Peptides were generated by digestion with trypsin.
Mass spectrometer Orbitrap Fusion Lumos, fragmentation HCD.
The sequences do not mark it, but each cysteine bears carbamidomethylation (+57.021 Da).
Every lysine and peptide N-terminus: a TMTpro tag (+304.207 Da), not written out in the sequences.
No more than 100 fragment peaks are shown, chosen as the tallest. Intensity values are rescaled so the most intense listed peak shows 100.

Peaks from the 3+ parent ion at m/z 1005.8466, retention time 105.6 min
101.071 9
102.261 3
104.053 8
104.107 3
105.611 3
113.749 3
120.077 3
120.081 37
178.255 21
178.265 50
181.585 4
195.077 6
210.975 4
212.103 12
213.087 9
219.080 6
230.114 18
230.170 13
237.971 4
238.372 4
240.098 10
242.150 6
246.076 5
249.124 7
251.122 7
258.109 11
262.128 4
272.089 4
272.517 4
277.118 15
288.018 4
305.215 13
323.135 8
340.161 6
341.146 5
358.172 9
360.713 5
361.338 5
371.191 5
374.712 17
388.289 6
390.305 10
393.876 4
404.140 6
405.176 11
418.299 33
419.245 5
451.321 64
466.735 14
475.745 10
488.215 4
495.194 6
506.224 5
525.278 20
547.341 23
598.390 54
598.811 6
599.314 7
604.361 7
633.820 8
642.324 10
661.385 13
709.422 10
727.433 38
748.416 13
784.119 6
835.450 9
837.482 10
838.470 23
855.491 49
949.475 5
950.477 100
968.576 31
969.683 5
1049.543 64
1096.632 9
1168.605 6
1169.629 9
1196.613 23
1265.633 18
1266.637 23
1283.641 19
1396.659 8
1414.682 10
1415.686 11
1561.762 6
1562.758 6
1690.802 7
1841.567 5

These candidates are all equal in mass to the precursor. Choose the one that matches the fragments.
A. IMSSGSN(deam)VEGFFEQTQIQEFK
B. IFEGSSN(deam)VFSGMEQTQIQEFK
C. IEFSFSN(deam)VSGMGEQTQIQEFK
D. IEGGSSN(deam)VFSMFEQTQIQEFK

The answer is D, IEGGSSN(deam)VFSMFEQTQIQEFK. The matched b and y ions number 10 for A, 10 for B, 10 for C and 19 for D.

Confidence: 0.99
Ion assignments: immonium Q (101.071); immonium M (104.053); immonium F (120.081); QT-H2O internal (212.103); SM internal (219.080); QT internal (230.114); EQ-H2O internal (240.098); QI internal (242.150); FE-CO internal (249.124); EQ internal (258.109); FE internal (277.118); intact tag (305.215); QTQ-H2O internal (340.161); QTQ internal (358.172); IQE internal (371.191); a1 (390.305); FEQ internal (405.176); b1 (418.299); y4-H2O++ (419.245); y1 (451.321); SMFE internal (495.194); FEQT internal (506.224); b2 (547.341); y2 (598.390); b3 (604.361); b4 (661.385); y3-H2O (709.422); y3 (727.433); b5 (748.416); b6 (835.450); y4-H2O (837.482); y4-NH3 (838.470); y4 (855.491); b7 (950.477); y5 (968.576); b8 (1049.543); y6 (1096.632); b9 (1196.613); b10-H2O (1265.633); b10-H2O isotope (1266.637); b10 (1283.641); b11 (1414.682); b11 isotope (1415.686); b12 (1561.762); b12 isotope (1562.758); b13 (1690.802)